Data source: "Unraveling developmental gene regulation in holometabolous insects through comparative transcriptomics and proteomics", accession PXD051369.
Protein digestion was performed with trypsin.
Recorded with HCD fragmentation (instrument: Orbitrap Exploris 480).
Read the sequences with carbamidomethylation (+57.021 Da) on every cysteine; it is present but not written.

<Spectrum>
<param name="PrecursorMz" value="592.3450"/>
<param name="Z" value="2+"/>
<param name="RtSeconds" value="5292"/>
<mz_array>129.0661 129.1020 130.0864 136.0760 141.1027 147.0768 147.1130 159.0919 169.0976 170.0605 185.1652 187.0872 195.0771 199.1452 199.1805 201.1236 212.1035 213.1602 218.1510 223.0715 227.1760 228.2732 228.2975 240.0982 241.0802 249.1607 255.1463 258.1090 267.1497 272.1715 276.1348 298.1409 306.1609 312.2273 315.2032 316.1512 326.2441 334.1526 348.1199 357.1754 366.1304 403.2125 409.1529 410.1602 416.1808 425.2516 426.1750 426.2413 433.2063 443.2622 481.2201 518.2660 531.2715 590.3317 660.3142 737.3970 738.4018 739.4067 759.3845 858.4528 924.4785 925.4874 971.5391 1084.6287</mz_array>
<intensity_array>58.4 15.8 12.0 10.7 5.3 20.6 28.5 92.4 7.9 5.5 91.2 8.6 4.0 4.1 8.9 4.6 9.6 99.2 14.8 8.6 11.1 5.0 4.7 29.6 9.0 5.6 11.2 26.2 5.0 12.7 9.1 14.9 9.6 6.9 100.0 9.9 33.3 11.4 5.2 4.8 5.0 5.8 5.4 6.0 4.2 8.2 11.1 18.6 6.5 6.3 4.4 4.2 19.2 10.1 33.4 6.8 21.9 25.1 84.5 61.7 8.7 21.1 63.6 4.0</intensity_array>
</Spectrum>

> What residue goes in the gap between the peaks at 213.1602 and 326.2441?
The gap equals 113.0839 and corresponds to leucine or isoleucine (L/I), which has a residue mass of 113.0841.

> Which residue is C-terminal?
Arginine, symbol R.

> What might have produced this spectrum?
VLLVVEQMPR
Conf.: 99%
Lower-ranked matches: n/a

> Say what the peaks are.
a(2)+ = 185.1652 | int(VV) = 199.1452 | int(LL-CO) = 199.1805 | b(2)+ = 213.1602 | int(LL) = 227.1760 | y(2)-NH3+ = 255.1463 | y(2)+ = 272.1715 | int(LVV) = 312.2273 | b(3)+ = 326.2441 | int(VEQ) = 357.1754 | y(3)+ = 403.2125 | y(4)+ = 531.2715 | y(5)+ = 660.3142 | y(6)+ = 759.3845 | y(7)+ = 858.4528 | y(8)+ = 971.5391 | y(9)+ = 1084.6287
Probably co-isolated: EQWFFQPAK, charge 2, m/z 590.79; its peaks: y(1)+ = 147.1130 | y(2)+ = 218.1510 | b(2)+ = 258.1090 | y(3)+ = 315.2032 | y(4)+ = 443.2622 | y(5)+ = 590.3317 | y(6)+ = 737.3970